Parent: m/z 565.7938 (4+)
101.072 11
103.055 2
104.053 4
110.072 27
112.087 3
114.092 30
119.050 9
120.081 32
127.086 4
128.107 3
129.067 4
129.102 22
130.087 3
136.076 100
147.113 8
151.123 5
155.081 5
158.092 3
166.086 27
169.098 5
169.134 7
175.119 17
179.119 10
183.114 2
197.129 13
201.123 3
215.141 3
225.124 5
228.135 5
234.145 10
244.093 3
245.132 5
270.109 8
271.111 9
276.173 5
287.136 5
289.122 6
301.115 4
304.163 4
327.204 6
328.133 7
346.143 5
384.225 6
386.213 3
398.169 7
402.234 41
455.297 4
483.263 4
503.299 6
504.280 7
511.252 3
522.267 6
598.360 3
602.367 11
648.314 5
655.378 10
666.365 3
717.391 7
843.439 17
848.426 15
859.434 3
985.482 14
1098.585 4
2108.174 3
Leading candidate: FKQVVYPGDQLHMNVTVER, probability 99%
Formula: C101H158N28O29S; Theoretical neutral mass: 2259.1470 Da; Precursor mass error: -0.4 ppm; Source protein: 3-hydroxyacyl-[acyl-carrier-protein] dehydratase FabZ (fabZ, Q0KA27); Species: Cupriavidus necator
Peak assignments:
175.12  y1
304.16  y2
504.28  y4
717.39  y6
848.43  y7
985.48  y8
1098.59  y9
276.17  b2
503.30  b4
602.37  b5
158.09  y1-NH3
287.14  y2-NH3
386.21  b3-H2O
127.09  internal PG-CO
155.08  internal PG
183.11  internal VT-H2O
201.12  internal VT
228.14  internal QV
244.09  internal DQ
270.11  internal PGD
301.12  internal GDQ
327.20  internal QVV
398.17  internal PGDQ
455.30  internal KQVV
511.25  internal PGDQL
648.31  internal PGDQLH
101.07  immonium Q
104.05  immonium M
110.07  immonium H
112.09  immonium R-NH3
120.08  immonium F
136.08  immonium Y

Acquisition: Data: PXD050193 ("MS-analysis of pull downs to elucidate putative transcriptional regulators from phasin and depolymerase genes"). Species of origin: Cupriavidus necator H16. Conditions of this sample: strain: Re2058/pCB113 (derived from H16); material: promoter pull-down eluate from crude protein extract; medium: mineral salts medium with canola oil and urea; treatment: promoter DNA pull-down. Proteins were digested with trypsin. MS instrument: Q Exactive HF. Fragment peaks have been charge-reduced to 1+ wherever their charge could be determined.